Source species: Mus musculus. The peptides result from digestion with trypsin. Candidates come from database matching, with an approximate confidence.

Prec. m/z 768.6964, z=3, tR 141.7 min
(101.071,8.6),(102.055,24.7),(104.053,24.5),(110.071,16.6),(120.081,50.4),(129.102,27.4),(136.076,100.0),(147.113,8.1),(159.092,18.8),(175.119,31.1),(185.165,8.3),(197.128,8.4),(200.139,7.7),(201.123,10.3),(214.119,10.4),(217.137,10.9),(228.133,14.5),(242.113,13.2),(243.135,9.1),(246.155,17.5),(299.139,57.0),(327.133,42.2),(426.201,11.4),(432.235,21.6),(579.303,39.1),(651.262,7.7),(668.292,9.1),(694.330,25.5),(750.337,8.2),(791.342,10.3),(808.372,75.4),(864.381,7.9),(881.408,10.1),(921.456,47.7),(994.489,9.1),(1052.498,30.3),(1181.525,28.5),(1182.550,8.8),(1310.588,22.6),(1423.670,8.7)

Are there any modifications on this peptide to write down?
No, there is none to report.

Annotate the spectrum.
m/z 175.119: y_1 +R
m/z 246.155: y_2 +A
m/z 432.235: y_3 +W
m/z 579.303: y_4 +F
m/z 694.330: y_5 +D
m/z 808.372: y_6 +N
m/z 921.456: y_7 +L
m/z 1052.498: y_8 +M
m/z 1181.525: y_9 +E
m/z 1310.588: y_10 +E
m/z 1423.670: y_11 +L
m/z 327.133: b_2 +YY
m/z 426.201: b_3 +V
m/z 881.408: b_8
m/z 994.489: b_9 +L
m/z 791.342: y_6-NH3
m/z 750.337: b_7-NH3
m/z 864.381: b_8-NH3
m/z 299.139: a_2
m/z 200.139: int NL-CO
m/z 214.119: int NV
m/z 228.133: int NL
m/z 243.135: int LE
m/z 102.055: E immonium
m/z 104.053: M immonium
m/z 120.081: F immonium
m/z 136.076: Y immonium
m/z 159.092: W immonium

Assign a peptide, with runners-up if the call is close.
YYVAGNVNLEEMLNDFWAR
Chance of being right: 99%

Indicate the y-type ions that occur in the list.
y1, y2, y3, y4, y5, y6, y7, y8, y9, y10 and y11.

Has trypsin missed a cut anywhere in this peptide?
No.

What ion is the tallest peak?
The signal at m/z 136.076 is annotated Y immonium: the immonium ion of tyrosine.

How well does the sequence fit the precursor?
A theoretical m/z of 768.6966 puts the error at -0.3 ppm.